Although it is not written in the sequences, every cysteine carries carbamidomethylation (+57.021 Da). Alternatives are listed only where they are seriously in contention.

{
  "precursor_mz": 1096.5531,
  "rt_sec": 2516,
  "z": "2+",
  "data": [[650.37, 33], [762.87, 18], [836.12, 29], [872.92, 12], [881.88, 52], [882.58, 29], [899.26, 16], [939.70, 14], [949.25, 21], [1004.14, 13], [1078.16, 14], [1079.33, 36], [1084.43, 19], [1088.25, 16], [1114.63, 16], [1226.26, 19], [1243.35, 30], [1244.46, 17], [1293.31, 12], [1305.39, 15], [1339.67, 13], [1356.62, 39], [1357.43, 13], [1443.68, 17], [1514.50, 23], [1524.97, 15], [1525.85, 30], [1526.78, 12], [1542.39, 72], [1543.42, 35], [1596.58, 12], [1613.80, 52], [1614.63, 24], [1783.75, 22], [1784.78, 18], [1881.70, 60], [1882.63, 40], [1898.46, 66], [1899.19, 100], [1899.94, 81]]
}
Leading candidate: NAEDAERISQELSVAGIDFK
Conf.: firm, 99%
Alternative assignments: n/a
Modifications: none
Elemental formula: C93H150N26O35
Mass error: +7.3 ppm
Explained intensity: 58%
Backbone bonds with an ion: 11 of 19
Source protein: DNA helicase-2/ATP-dependent DNA helicase PcrA (C8U37_11446, A0A2T5IHK1)
Position in protein: 645-664
Species: Trichococcus patagoniensis
Order taken from the database: N1-A2, A5-I8, S9-Q10, G16-I17, D18-K20
Peak assignments: [(650.37, "y_6"), (836.12, "y_8 or b_16^2+"), (872.92, "y_16-H2O^2+"), (881.88, "y_16^2+"), (899.26, "b_8"), (939.70, "y_17^2+"), (949.25, "y_9"), (1004.14, "y_18^2+"), (1088.25, "precursor-NH3^2+"), (1114.63, "b_10"), (1243.35, "b_11"), (1244.46, "b_11 13C"), (1293.31, "y_12"), (1356.62, "b_12"), (1357.43, "b_12 13C"), (1443.68, "b_13"), (1542.39, "b_14"), (1543.42, "b_14 13C"), (1596.58, "b_15-NH3"), (1613.80, "b_15"), (1614.63, "b_15 13C"), (1783.75, "b_17"), (1784.78, "b_17 13C"), (1881.70, "b_18-NH3"), (1882.63, "b_18-NH3 13C")]

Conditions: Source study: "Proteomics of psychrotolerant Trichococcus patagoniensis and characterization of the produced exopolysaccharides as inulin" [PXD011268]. The material is from Trichococcus patagoniensis. Recorded for this sample: strain: DSM 18806T; material: cells; treatment: growth at 30 °C; extract: French press lysate, in-gel tryptic digest; fraction: gel slice a. The protease used was trypsin. Peptides were fragmented with CID and the spectra were recorded on LTQ Orbitrap. Fragment tolerance: 0.5 m/z.